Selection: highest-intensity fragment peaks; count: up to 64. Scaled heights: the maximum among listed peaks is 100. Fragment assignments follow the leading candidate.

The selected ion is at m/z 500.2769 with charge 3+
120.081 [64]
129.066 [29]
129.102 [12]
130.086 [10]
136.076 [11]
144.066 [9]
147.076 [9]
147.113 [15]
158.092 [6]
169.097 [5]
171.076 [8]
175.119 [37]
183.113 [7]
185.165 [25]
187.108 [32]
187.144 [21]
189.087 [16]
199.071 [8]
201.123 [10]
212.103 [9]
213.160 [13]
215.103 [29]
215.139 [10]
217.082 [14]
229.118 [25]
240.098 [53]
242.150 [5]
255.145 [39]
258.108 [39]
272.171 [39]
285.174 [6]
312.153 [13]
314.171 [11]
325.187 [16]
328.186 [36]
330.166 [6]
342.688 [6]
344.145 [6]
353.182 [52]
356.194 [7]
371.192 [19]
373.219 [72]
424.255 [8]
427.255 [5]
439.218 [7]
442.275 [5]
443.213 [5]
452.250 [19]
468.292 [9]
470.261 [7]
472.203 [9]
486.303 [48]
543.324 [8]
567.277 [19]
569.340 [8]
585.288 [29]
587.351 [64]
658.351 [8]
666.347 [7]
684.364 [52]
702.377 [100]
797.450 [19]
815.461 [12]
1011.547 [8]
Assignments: 175.119 is y1 +R; 272.171 is y2 +P; 373.219 is y3 +T; 486.303 is y4 +L; 587.351 is y5 +T; 702.377 is y6 +D; 815.461 is y7 +L; 258.108 is b2 +EQ; 371.192 is b3 +L; 470.261 is b4 +V; 585.288 is b5 +D; 158.092 is y1-NH3; 255.145 is y2-NH3; 356.194 is y3-NH3; 468.292 is y4-H2O; 569.340 is y5-H2O; 285.174 is y5-H2O²⁺; 342.688 is y6-H2O²⁺; 1011.547 is y9-H2O; 240.098 is b2-H2O; 353.182 is b3-H2O; 452.250 is b4-H2O; 567.277 is b5-H2O; 666.347 is b6-H2O; 185.165 is int. LV-CO; 187.108 is int. VD-CO; 187.144 is int. TL-CO; 189.087 is int. DT-CO; 199.071 is int. DT-H2O; 201.123 is int. LD-CO; 213.160 is int. LV; 215.103 is int. VD; 215.139 is int. TL; 217.082 is int. DT; 229.118 is int. LD; 242.150 is int. QL; 312.153 is int. LDT-H2O; 314.171 is int. VDV; 328.186 is int. LVD; 330.166 is int. LDT; 427.255 is int. LVDV; 443.213 is int. DVLD
Interpretation: EQLVDVLDTLTPR (confidence 0.99)
Modified residues: none
Calculated monoisotopic mass: 1497.8039 Da
Precursor error: +3.3 ppm
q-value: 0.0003

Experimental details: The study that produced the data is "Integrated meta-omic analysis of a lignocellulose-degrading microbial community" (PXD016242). The sample: organism: SEM1b microbial consortium (Ruminiclostridium thermocellum, Coprothermobacter proteolyticus, Methanothermobacter thermautotrophicus and others); material: cells from culture; medium: spruce cellulose medium; time: 23 h. Digested with trypsin. Spectra were acquired by HCD fragmentation; the instrument was Q Exactive.